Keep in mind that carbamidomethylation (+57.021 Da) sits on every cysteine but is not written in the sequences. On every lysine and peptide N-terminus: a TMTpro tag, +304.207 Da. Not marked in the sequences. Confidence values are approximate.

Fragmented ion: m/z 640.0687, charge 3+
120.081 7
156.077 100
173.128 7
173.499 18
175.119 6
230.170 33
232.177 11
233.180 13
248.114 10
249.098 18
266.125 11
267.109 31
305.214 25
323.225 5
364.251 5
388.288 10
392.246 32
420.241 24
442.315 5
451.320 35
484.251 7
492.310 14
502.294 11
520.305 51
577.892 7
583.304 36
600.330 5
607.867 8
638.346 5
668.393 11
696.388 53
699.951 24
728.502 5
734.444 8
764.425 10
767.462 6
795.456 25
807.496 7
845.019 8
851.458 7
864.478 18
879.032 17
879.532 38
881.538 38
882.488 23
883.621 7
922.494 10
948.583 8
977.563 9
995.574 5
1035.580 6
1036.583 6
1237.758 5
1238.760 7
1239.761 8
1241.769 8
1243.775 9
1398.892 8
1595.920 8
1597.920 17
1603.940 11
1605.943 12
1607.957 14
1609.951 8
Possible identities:
1) SQPFSALKK	firm, 99%
Mods: only the fixed ones
Chemical formula: C70[13C]21H151N15[15N]6O22
Precursor mass error: -1.4 ppm
Share of listed intensity explained: 29%
Bonds covered: 7 of 8
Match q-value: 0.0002
Taxon: Rattus norvegicus
Observed mass: 1917.184 Da
Order not fixed by the main ion series: P3-F4
Peak identities:
120.081 7 imm. F
156.077 100 unassigned
173.128 7 unassigned
173.499 18 unassigned
175.119 6 unassigned
230.170 33 unassigned
232.177 11 unassigned
233.180 13 unassigned
248.114 10 unassigned
249.098 18 unassigned
266.125 11 unassigned
267.109 31 unassigned
305.214 25 tag ion
323.225 5 unassigned
364.251 5 a1+
388.288 10 unassigned
392.246 32 b1+
420.241 24 unassigned
442.315 5 y2++
451.320 35 y1+
484.251 7 unassigned
492.310 14 a2+
502.294 11 b2-H2O+
520.305 51 b2+
577.892 7 y5++
583.304 36 unassigned
600.330 5 b3-NH3+
607.867 8 unassigned
638.346 5 unassigned
668.393 11 unassigned
696.388 53 unassigned
699.951 24 y7++
728.502 5 unassigned
734.444 8 b8++
764.425 10 b4+
767.462 6 unassigned
795.456 25 unassigned
807.496 7 unassigned
845.019 8 unassigned
851.458 7 b5+
864.478 18 unassigned
879.032 17 unassigned
879.532 38 unassigned
881.538 38 unassigned
882.488 23 unassigned
883.621 7 y2+
922.494 10 b6+
948.583 8 int PFSALK
977.563 9 unassigned
995.574 5 unassigned
1035.580 6 b7+
1036.583 6 b7+ iso1
1237.758 5 unassigned
1238.760 7 unassigned
1239.761 8 unassigned
1241.769 8 unassigned
1243.775 9 unassigned
1398.892 8 y7+
1595.920 8 unassigned
1597.920 17 unassigned
1603.940 11 unassigned
1605.943 12 unassigned
1607.957 14 unassigned
1609.951 8 unassigned

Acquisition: Species of origin: Rattus norvegicus. Experimental condition: material: whole brain. Protein cleavage by trypsin. Instrument used: Orbitrap Fusion. Fragmentation used: HCD.